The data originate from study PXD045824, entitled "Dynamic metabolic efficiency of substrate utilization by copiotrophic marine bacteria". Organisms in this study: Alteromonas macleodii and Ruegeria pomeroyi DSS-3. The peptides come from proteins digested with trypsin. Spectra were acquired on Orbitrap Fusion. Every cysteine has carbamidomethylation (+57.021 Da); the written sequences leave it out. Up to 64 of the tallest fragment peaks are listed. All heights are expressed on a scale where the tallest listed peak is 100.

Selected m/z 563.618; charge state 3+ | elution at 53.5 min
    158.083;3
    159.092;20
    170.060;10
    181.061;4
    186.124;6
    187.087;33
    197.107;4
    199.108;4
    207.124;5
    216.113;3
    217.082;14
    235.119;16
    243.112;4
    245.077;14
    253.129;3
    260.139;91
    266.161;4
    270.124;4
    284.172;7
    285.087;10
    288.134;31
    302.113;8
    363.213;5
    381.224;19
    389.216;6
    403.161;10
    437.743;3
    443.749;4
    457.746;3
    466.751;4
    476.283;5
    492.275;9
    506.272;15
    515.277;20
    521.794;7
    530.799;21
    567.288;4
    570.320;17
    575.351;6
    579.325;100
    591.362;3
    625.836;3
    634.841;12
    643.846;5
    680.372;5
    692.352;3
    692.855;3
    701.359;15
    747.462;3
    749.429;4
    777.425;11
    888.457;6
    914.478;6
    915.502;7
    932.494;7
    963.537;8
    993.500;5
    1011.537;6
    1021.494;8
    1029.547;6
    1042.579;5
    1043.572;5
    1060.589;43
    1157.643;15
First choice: TWDEPPSERPLPHK - firm
Mods: none; Molecular formula: C76H113N21O23; Calculated mass: 1687.8318 Da; Share of listed intensity explained: 70%; Measured neutral mass: 1687.832 Da; Order not shown by the fragments: T1-W2, S7-E8, P10-L11, H13-K14
Peaks accounted for:
    158.083;3 = ?
    159.092;20 = imm(W)
    170.060;10 = ?
    181.061;4 = ?
    186.124;6 = ?
    187.087;33 = ?
    197.107;4 = ?
    199.108;4 = ?
    207.124;5 = internal PH-CO
    216.113;3 = ?
    217.082;14 = internal SE
    235.119;16 = internal PH
    243.112;4 = ?
    245.077;14 = internal DE
    253.129;3 = ?
    260.139;91 = a2+
    266.161;4 = y2-H2O+
    270.124;4 = b2-H2O+
    284.172;7 = y2+
    285.087;10 = ?
    288.134;31 = b2+
    302.113;8 = internal WD
    363.213;5 = y3-H2O+
    381.224;19 = y3+
    389.216;6 = ?
    403.161;10 = b3+
    437.743;3 = ?
    443.749;4 = ?
    457.746;3 = ?
    466.751;4 = ?
    476.283;5 = ?
    492.275;9 = ?
    506.272;15 = ?
    515.277;20 = ?
    521.794;7 = y9-H2O++
    530.799;21 = y9++
    567.288;4 = internal PPSER
    570.320;17 = y10-H2O++
    575.351;6 = ?
    579.325;100 = y10++
    591.362;3 = y5+
    625.836;3 = ?
    634.841;12 = y11-H2O++
    643.846;5 = y11++
    680.372;5 = internal PSERPL
    692.352;3 = y12-H2O++
    692.855;3 = y12-H2O++ isotope
    701.359;15 = y12++
    747.462;3 = y6+
    749.429;4 = ?
    777.425;11 = ?
    888.457;6 = ?
    914.478;6 = ?
    915.502;7 = ?
    932.494;7 = ?
    963.537;8 = y8+
    993.500;5 = ?
    1011.537;6 = ?
    1021.494;8 = ?
    1029.547;6 = ?
    1042.579;5 = y9-H2O+
    1043.572;5 = y9-NH3+
    1060.589;43 = y9+
    1157.643;15 = y10+